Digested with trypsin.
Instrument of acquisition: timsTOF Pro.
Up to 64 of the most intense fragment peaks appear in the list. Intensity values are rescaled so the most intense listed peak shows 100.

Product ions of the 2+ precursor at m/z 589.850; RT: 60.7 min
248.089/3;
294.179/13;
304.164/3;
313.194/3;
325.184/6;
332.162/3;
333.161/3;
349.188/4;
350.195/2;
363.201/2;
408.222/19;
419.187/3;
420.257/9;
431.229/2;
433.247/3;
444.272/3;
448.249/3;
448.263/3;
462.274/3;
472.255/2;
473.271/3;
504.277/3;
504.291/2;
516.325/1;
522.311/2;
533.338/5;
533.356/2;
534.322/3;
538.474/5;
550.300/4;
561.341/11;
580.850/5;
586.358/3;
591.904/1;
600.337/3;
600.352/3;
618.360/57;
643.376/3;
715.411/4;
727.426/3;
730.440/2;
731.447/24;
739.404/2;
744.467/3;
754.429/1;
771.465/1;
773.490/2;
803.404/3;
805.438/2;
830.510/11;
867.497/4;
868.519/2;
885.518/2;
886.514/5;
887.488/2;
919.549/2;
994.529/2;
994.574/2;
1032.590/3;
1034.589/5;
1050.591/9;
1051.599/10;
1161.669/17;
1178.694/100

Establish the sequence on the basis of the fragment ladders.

With a charge of 2+, the precursor at m/z 589.850 amounts to 1177.685 Da as a neutral molecule.

y ions: C-terminus first, starting mass water plus a proton (19.018):
y2 294.179: +275.161 = a gap that fits F + K (order open)
y3 408.222: +114.043 = N
y5 618.360: +210.138 = a gap that fits L/I + P (order open)
y6 731.447: +113.087 = L/I
y7 830.510: +99.063 = V
y9 1050.591: +220.081 = a gap that fits G + Y (order open)
Whole peptide (MH+) minus the last y ion: 128.10 = K

b ions, from the N-terminus, starting at a proton (1.007):
b ion 349.188: +348.181 = an unresolved gap
b ion 448.249: +99.061 = V
b ion 561.341: +113.092 = L/I
b ion 771.465: +210.124 = a gap that fits L/I + P (order open)
b ion 885.518: +114.053 = N
b ion 1032.590: +147.072 = F
Step from the last b ion to MH+ less water: 128.09 = K

Together the steps give K[220.081]VL[210.124]NFK, with each open stretch written as its mass. Read L as L or I.

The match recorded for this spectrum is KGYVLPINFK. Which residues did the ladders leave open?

Gap 220.081 -> GY (220.085)
Gap 210.124 -> PI (210.137)
Calculated mass 1177.686 Da; observed 1177.685 Da.

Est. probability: 99%
Ion assignments: y2+ = 294.179, y3+ = 408.222, y5+ = 618.360, y6+ = 731.447, y7+ = 830.510, y9+ = 1050.591, b3+ = 349.188, b4+ = 448.249, b5+ = 561.341, b7+ = 771.465, b8+ = 885.518, b9+ = 1032.590, y4-NH3+ = 504.277, b3-NH3+ = 332.162, b4-NH3+ = 431.229, b8-H2O+ = 867.497, a4+ = 420.257, precursor-H2O++ = 580.850, precursor+ = 1178.694, int. PIN = 325.184, int. PINF = 472.255, int. YVLP = 473.271, y9+ M+1 = 1051.599